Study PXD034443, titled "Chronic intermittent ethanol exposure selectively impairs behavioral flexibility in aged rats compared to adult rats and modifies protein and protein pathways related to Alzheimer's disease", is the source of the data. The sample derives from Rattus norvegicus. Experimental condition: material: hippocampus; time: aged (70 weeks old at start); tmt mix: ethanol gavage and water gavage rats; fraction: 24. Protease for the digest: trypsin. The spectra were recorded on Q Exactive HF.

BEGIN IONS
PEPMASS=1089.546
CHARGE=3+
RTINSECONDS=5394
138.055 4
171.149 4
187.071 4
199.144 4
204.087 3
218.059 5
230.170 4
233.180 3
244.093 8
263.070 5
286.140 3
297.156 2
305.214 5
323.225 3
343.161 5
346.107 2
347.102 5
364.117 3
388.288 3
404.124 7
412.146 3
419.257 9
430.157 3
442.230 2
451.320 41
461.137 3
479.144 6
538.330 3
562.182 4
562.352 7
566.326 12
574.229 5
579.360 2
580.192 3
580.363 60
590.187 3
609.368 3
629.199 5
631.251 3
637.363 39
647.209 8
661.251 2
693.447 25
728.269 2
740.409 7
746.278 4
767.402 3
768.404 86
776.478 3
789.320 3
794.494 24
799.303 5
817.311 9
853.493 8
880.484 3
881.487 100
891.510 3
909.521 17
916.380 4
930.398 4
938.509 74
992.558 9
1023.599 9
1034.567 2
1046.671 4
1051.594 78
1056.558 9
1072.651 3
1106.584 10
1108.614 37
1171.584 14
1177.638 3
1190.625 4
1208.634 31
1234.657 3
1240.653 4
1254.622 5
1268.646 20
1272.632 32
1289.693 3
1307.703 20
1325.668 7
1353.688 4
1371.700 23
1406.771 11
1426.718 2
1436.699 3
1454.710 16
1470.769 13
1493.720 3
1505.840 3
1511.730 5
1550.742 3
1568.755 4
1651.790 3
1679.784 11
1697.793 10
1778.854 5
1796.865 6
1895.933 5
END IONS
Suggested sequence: [TMTpro]-NFAMIGLGC[Carbamidomethyl]GEGGEVVVTDM[Oxidation]DTIEK[TMTpro] [near certain]
Mods: a TMTpro tag on the N-terminus, carbamidomethylation on C9, oxidation on M20 and a TMTpro tag on K25
Elemental formula: C127[13C]14H230N30[15N]4O47S3
Cleavages seen: 24 of 24
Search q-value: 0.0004
Order not shown by the fragments: none
Interpreted peaks:
881.487 → b5
768.404 → b4
1051.594 → b7
938.509 → b6
580.363 → y2
451.320 → y1
637.363 → b3
1108.614 → b8
1272.632 → y8
1208.634 → y8-64
693.447 → y3
794.494 → y4
1371.700 → y9
1307.703 → y9-64
1268.646 → b9
909.521 → y5
1454.710 → b11
1171.584 → y7
1470.769 → y10
566.326 → b2
1406.771 → y10-64
1679.784 → b14-18
1697.793 → b14
1056.558 → y6
419.257 → b1
1023.599 → a7
992.558 → y6-64
244.093 → internal GEG
853.493 → a5
404.124 → internal GC[Carbamidomethyl]GE
740.409 → a4
1325.668 → b10
562.352 → y2-18
479.144 → internal TDM[Oxidation]D
1796.865 → b15
1511.730 → b12
218.059 → internal GC[Carbamidomethyl]
343.161 → internal GGEV
263.070 → internal DM[Oxidation]
305.214 → intact tag
347.102 → internal C[Carbamidomethyl]GE
1778.854 → b15-18
1895.933 → b16
1254.622 → y8-18
1240.653 → a9
187.071 → internal GE
1568.755 → b13
171.149 → internal VV-28
199.144 → internal VV
1353.688 → y9-18
364.117 → internal TDM[Oxidation]
1505.840 → y11-64
609.368 → a3
1550.742 → b13-18
1493.720 → b12-18
538.330 → a2
1436.699 → b11-18
286.140 → internal GEV
891.510 → y5-18
776.478 → y4-18
1034.567 → b7-17
346.107 → internal TDM[Oxidation]-18
1426.718 → a11